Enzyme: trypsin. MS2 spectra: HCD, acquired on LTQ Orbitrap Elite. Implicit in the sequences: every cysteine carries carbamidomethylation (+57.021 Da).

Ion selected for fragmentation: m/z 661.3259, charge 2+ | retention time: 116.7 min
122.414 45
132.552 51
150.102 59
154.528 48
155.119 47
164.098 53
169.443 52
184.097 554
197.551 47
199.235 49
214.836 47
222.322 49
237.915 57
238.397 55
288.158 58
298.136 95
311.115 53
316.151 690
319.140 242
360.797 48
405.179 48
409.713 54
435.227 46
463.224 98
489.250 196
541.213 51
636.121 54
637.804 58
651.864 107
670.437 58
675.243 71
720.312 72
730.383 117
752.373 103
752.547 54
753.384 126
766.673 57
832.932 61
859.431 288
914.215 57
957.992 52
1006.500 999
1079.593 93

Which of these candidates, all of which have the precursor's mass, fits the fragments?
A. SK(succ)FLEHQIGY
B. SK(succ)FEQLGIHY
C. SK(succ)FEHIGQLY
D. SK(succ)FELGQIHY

The peptide is SK(succ)FEQLGIHY (B).

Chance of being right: 90%
Matched peaks:
1006.500	y8
316.151	b2
859.431	y7
319.140	y2
489.250	y4
730.383	y6
463.224	b3
298.136	b2-H2O
720.312	b5
288.158	a2
405.179	FEQ internal
435.227	a3